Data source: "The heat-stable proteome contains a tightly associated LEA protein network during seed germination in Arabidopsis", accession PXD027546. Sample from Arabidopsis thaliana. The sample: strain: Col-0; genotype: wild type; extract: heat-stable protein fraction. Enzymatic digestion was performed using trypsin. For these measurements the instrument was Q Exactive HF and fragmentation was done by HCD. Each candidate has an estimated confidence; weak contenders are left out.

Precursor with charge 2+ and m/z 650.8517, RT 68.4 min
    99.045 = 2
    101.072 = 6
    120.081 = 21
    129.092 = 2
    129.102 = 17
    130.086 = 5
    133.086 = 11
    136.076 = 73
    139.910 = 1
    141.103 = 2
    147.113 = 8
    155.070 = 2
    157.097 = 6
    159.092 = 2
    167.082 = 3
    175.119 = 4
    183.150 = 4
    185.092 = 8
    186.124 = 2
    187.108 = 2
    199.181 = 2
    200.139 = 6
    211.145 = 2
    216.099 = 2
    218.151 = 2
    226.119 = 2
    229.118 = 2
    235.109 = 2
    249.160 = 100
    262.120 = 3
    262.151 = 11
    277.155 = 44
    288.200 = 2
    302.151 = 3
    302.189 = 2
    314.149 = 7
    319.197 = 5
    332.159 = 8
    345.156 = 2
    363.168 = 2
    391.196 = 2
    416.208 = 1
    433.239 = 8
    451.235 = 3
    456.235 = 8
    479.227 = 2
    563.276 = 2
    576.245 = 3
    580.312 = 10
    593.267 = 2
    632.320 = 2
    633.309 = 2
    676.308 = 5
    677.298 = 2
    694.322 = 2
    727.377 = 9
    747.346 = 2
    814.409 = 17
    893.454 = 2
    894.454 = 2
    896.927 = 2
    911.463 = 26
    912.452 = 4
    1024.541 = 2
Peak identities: 249.16: a2 | 136.08: Imm-Y | 277.16: b2 | 911.46: y8 | 120.08: Imm-F | 814.41: y7 | 129.10: y1-H2O | 580.31: y5 | 727.38: y6 | 185.09: int(PS) | 433.24: y4 | 147.11: y1 | 332.16: int(PSF) | 456.24: y8++ | 314.15: int(PSF-H2O) | 157.10: int(PS-CO) | 200.14: y2-H2O | 130.09: y1-NH3 | 319.20: y3 | 183.15: int(LP-CO) | 262.12: int(FN) | 167.08: int(PS-H2O) | 694.32: int(PSFFNT) | 211.15: int(LP) | 345.16: int(FNT-H2O) | 216.10: int(NT) | 235.11: int(SF) | 479.23: int(PSFF) | 218.15: y2 | 563.28: y5-NH3 | 363.17: int(FNT) | 893.45: y8-H2O | 1024.54: y9
Call: LYLPSFFNTAK (0.99)
PTMs: none | Chemical formula: C64H93N13O16 | Error: +1.9 ppm | Share of listed intensity explained: 82% | Backbone bonds with an ion: 9 of 10 | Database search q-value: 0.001 | Measured neutral mass: 1299.689 Da | Specificity: one end was not made by the enzyme